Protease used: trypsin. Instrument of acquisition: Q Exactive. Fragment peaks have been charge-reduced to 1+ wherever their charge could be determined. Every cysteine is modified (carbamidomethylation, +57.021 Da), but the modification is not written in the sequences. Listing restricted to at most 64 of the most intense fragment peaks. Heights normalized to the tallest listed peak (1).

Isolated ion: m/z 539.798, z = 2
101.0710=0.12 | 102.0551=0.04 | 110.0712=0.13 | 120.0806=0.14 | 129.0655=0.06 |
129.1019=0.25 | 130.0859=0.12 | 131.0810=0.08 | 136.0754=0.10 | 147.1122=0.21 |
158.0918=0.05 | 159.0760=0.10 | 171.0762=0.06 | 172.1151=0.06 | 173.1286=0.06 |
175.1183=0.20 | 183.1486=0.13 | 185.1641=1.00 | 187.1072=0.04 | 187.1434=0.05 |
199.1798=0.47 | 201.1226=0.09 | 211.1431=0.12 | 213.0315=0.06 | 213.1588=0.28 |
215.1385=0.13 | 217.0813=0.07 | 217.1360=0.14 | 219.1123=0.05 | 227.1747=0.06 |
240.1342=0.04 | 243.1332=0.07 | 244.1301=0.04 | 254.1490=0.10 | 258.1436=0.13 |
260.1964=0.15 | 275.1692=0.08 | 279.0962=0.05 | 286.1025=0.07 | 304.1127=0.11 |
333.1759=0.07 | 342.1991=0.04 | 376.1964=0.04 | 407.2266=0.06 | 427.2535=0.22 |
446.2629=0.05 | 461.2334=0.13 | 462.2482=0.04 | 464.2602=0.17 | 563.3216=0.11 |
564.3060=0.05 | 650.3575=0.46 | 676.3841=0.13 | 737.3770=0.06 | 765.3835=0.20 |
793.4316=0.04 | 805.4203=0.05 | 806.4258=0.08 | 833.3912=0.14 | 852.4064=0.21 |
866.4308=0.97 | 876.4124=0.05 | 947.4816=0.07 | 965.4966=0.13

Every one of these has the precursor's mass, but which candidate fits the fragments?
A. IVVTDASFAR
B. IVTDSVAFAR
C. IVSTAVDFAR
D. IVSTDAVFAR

Candidate B, IVTDSVAFAR.

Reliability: 0.99
Assigned peaks:
* 175.1183 = y1
* 464.2602 = y4
* 563.3216 = y5
* 650.3575 = y6
* 765.3835 = y7
* 866.4308 = y8
* 965.4966 = y9
* 213.1588 = b2
* 158.0918 = y1-NH3
* 376.1964 = y3-NH3
* 947.4816 = y9-H2O
* 185.1641 = a2
* 173.1286 = internal-VT-CO
* 187.1072 = internal-SV
* 201.1226 = internal-VT
* 217.0813 = internal-TD
* 219.1123 = internal-AF
* 240.1342 = internal-SVA-H2O
* 258.1436 = internal-SVA
* 286.1025 = internal-TDS-H2O
* 304.1127 = internal-TDS
* 120.0806 = imm F